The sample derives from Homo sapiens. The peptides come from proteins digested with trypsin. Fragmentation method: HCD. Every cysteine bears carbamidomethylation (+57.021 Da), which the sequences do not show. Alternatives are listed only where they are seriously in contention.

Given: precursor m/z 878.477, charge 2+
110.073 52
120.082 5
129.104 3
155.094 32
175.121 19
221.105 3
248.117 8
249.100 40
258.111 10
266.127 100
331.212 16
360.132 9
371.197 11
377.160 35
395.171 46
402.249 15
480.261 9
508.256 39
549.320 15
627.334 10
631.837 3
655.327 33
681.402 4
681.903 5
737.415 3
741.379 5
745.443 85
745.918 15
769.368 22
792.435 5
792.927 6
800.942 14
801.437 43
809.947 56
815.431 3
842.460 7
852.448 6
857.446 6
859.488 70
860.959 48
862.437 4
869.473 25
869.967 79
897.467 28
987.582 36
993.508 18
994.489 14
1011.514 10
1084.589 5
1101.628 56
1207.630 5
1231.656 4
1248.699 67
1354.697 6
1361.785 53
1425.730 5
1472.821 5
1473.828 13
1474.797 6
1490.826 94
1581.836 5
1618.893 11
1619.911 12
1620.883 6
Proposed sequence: HQELFNKNPVFAGVR
Confidence in the match: 0.99
Mods: none
Theoretical neutral mass: 1754.9216 Da
Protein match: Cyclin-dependent kinase-like 2 (CDKL2, Q92772)
Precursor neutral mass: 1754.939 Da
Residues whose order the peaks leave open: P9-V10, G13-V14
Assignments: 175.12 y1; 331.21 y3; 402.25 y4; 549.32 y5; 745.44 y7; 859.49 y8; 987.58 y9; 1101.63 y10; 1248.70 y11; 1361.79 y12; 681.40 y12^2; 1490.83 y13; 745.92 y13^2; 1618.89 y14; 809.95 y14^2; 266.13 b2; 395.17 b3; 508.26 b4; 655.33 b5; 769.37 b6; 897.47 b7; 1011.51 b8; 1207.63 b10; 1354.70 b11; 1425.73 b12; 1581.84 b14; 842.46 y8-17; 1472.82 y13-18; 800.94 y14-18^2; 801.44 y14-17^2; 248.12 b2-18; 249.10 b2-17; 377.16 b3-18; 993.51 b8-18; 994.49 b8-17; 480.26 a4; 627.33 a5; 741.38 a6; 869.47 precursor-18^2; 869.97 precursor-17^2; 258.11 QE internal; 371.20 QEL internal; 110.07 Imm-H; 120.08 Imm-F; 681.90 y12^2 isotope